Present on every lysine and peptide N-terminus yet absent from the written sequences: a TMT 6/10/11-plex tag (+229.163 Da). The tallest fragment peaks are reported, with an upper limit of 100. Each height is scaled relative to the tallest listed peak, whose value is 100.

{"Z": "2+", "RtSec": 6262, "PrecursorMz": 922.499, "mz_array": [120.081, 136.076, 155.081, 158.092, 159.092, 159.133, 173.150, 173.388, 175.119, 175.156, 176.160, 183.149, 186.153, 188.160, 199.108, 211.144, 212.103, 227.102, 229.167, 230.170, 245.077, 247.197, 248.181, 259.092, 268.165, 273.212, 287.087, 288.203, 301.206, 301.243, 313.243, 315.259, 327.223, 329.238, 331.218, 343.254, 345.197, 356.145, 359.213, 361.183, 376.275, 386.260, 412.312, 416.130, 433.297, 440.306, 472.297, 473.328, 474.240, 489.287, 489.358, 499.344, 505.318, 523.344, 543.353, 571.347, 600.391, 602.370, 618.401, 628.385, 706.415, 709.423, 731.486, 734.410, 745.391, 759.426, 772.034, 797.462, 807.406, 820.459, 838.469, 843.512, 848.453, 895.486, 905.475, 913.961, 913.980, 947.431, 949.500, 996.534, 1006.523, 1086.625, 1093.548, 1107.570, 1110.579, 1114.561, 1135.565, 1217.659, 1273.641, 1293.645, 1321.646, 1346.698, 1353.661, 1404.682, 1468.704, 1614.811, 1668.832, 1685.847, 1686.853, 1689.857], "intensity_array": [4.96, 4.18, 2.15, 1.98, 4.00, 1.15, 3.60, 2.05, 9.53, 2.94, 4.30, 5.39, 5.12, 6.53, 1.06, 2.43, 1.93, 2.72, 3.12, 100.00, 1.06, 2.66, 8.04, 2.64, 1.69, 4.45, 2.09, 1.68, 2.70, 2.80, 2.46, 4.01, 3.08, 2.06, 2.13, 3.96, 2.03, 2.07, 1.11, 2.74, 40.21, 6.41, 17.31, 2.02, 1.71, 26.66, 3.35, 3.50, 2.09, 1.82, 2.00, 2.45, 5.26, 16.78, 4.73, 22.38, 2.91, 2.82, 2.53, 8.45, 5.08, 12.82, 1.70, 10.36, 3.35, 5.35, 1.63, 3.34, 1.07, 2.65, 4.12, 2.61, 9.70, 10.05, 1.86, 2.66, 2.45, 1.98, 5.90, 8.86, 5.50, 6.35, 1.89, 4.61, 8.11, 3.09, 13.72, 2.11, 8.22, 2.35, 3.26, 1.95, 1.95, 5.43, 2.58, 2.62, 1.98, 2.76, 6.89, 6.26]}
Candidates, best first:
1. PIMYNTGEWFK (prob. 99%)
Modified residues: only the fixed ones; Calculated mass: 1842.9744 Da; Bonds covered: 10 of 10; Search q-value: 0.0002; Protein: Vacuolar protein sorting-associated protein 16 homolog (Vps16A, Q9VHG1)
Peak annotations:
imm(F): 120.081
imm(Y): 136.076
imm(W): 159.092
tag ion: 230.170
b1: 327.223
y1: 376.275
a2: 412.312
b2: 440.306
y2: 523.344
a3: 543.353
b3: 571.347
a4: 706.415
y3: 709.423
b4: 734.410
y4-H2O: 820.459
y4: 838.469
b5: 848.453
y5: 895.486
p-NH3++: 913.980
b6: 949.500
y6: 996.534
b7: 1006.523
y7-NH3: 1093.548
a8: 1107.570
y7: 1110.579
b8: 1135.565
y8: 1273.641
a9: 1293.645
b9: 1321.646
y9: 1404.682
b10: 1468.704

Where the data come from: The sample analysed here came from Drosophila melanogaster. Conditions of this sample: run type: fraction series; strain: w1118; material: thorax (skeletal muscle), male; mixed conditions: age 1 week and 8 weeks; fraction: 12. The protease here was trypsin. Spectra were recorded on Orbitrap Fusion using HCD fragmentation.